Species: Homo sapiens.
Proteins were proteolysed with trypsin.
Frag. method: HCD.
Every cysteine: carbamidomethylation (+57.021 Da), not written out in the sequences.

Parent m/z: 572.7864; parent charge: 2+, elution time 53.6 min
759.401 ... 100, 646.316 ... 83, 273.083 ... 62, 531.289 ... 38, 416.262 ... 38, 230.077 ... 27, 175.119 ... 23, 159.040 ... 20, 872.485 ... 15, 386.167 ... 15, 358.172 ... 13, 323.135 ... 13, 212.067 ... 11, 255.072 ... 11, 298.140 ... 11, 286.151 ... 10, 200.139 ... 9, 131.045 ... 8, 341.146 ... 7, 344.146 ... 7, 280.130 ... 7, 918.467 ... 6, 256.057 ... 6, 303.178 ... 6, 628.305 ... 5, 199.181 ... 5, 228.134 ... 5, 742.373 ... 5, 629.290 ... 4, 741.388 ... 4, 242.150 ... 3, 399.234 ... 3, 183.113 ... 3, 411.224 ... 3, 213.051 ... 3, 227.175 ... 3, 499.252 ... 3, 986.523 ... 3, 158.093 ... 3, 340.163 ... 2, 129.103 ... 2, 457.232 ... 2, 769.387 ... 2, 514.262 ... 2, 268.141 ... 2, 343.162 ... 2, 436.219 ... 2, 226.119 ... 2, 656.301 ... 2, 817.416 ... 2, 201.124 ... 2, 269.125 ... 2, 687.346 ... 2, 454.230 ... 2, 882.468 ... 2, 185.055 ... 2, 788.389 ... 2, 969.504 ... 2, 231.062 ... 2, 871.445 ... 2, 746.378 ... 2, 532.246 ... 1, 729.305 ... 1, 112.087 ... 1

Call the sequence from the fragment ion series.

The precursor at m/z 572.7864, charge 2+, has a neutral mass of 1143.558 Da.

y series, read from the C-terminus, beginning at water plus a proton (19.018):
y1 175.119: +156.101 = R
y2 303.178: +128.059 = Q
y3 416.262: +113.084 = L/I
y4 531.289: +115.027 = D
y5 646.316: +115.027 = D
y6 759.401: +113.085 = L/I
y7 872.485: +113.084 = L/I
y8 986.523: +114.038 = N
Last y ion to MH+: 158.04 = D with the terminal +43.01

b ladder from the N-terminus, baseline proton = 1.007:
b1 159.040: +158.033 = D with the terminal +43.01
b2 273.083: +114.043 = N
b3 386.167: +113.084 = L/I
b4 499.252: +113.085 = L/I
b6 729.305: +230.053 = maybe D + D
Delta mass, final b ion to full peptide (MH+ minus water): 397.25 = a stretch that the mass alone does not identify

The peptide comes out as [Carbamyl]-DNLLDDLQR, calculated mass 1143.552 Da. The mass differences alone cannot distinguish L from I.

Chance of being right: 0.99
Matched peaks: R-NH3 immonium 112.087, a1 131.045, y1-NH3 158.093, b1 159.040, y1 175.119, int LL-CO 199.181, int NL-CO 200.139, int LL 227.175, int NL 228.134, int DD 231.062, int LQ 242.150, b2-H2O 255.072, b2-NH3 256.057, b2 273.083, y2-NH3 286.151, y2 303.178, int LDD 344.146, a3 358.172, b3 386.167, y3-NH3 399.234, y3 416.262, int LLDD 457.232, b4 499.252, y4-NH3 514.262, y4 531.289, y5-H2O 628.305, y5-NH3 629.290, y5 646.316, b6 729.305, y6-H2O 741.388, y6-NH3 742.373, y6 759.401, y7 872.485, y8-NH3 969.504, y8 986.523